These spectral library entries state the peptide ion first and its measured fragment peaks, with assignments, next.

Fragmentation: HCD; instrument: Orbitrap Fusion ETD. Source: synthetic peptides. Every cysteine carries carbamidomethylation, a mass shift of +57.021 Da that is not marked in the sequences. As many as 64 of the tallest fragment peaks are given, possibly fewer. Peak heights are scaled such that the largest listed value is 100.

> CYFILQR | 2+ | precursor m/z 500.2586
<pre>
1. 110.071:2
2. 120.081:9 = Imm-F
3. 129.102:6
4. 133.043:11 = a1
5. 136.076:9 = Imm-Y
6. 147.112:3
7. 150.092:3
8. 161.038:2
9. 175.119:11 = y1
10. 178.216:2
11. 188.070:2
12. 205.097:8
13. 215.139:2
14. 233.092:7
15. 233.165:3 = FI-28 internal
16. 251.081:3
17. 261.160:2 = FI internal
18. 278.095:4
19. 279.079:10
20. 283.144:2
21. 286.151:3 = y2-17
22. 296.106:85 = a2
23. 303.178:10 = y2
24. 307.076:2
25. 324.101:23 = b2
26. 378.736:3
27. 399.234:2 = y3-17
28. 416.262:32 = y3
29. 443.175:2 = a3
30. 443.744:3
31. 454.144:2
32. 471.169:17 = b3
33. 481.836:2
34. 491.252:8 = precursor-18^2
35. 529.346:36 = y4
36. 659.391:4 = y5-17
37. 676.414:100 = y5
38. 789.425:3
39. 823.454:2
40. 839.475:13 = y6
</pre>
Match probability: 99%